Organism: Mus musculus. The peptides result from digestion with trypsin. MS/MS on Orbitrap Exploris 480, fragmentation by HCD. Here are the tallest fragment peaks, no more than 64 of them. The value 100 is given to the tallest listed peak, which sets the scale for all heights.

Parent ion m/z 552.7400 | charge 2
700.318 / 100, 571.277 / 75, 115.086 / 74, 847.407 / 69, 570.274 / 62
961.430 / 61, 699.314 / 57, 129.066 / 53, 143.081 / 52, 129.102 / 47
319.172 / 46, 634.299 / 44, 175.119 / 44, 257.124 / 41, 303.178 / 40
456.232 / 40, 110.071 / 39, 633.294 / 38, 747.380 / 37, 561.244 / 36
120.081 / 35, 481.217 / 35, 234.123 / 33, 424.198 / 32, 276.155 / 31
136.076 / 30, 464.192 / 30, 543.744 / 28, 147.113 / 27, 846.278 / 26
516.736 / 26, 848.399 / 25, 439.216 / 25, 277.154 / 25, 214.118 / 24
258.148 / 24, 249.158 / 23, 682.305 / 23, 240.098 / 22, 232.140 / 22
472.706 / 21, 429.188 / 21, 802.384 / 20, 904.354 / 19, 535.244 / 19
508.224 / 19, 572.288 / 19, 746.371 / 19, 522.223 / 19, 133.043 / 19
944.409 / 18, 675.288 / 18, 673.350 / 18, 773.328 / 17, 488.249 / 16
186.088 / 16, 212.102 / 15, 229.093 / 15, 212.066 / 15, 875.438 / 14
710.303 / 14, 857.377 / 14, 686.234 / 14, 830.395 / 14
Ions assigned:
* 175.119 = y1
* 464.192 = y3
* 561.244 = y4
* 675.288 = y5
* 904.354 = y7
* 133.043 = imm. C(cam)
Candidates:
* VTNDNPEC(+57.02)R 90%
Chemical formula: C42H69N15O18S; Bond coverage: 5 of 8; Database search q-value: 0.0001
Probably co-isolated: AANFENHSGR/2 at m/z 551.75, with b2 143.081, y2 232.140, b3 257.124, y3 319.172, y4 456.232, y5 570.274, y6 699.314